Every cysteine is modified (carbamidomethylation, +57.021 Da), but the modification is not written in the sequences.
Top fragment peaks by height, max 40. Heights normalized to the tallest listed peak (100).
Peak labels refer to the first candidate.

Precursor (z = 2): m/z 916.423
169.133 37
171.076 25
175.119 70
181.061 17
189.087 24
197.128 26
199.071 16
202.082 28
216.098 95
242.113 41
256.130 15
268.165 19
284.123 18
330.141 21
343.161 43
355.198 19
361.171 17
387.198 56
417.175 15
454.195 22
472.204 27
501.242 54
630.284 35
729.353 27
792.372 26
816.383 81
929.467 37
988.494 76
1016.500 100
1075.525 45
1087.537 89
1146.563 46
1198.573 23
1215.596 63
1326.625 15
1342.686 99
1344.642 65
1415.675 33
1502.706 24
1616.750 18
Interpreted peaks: 175.12 [y1], 387.20 [y3], 501.24 [y4], 630.28 [y5], 729.35 [y6], 816.38 [y7], 929.47 [y8], 1016.50 [y9], 1087.54 [y10], 1215.60 [y11], 1344.64 [y12], 1415.68 [y13], 1502.71 [y14], 1616.75 [y15], 216.10 [b2], 330.14 [b3], 417.18 [b4], 1198.57 [y11-NH3], 1326.63 [y12-H2O], 199.07 [b2-NH3], 202.08 [NS internal], 343.16 [VEN internal]
Hits:
1) SQNSAEQASLSVENPDR | 99%
PTMs: none
Formula: C72H118N24O32
Cleavages seen: 14 of 16
Neutral mass: 1830.831 Da
Order not fixed by the main ion series: S1-Q2, P15-D16

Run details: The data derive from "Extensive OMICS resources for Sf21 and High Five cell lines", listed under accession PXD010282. The study's record names Spodoptera frugiperda and Trichoplusia ni. Proteogenomic resource study building genome assemblies and gene predictions for the insect cell lines Sf21 (Spodoptera frugiperda) and High Five (Trichoplusia ni). Deep proteomes of each cell line were acquired to validate predicted genes; there is no experimental treatment. Sample conditions: strain: Sf21; material: cells; extract: tryptic peptides, high pH reversed-phase prefractionated; method: MaxQuant Andromeda peak list, HCD FTMS. The enzyme used for digestion was trypsin. The peak lists were processed by MaxQuant, which moves fragments of known charge to their 1+ m/z.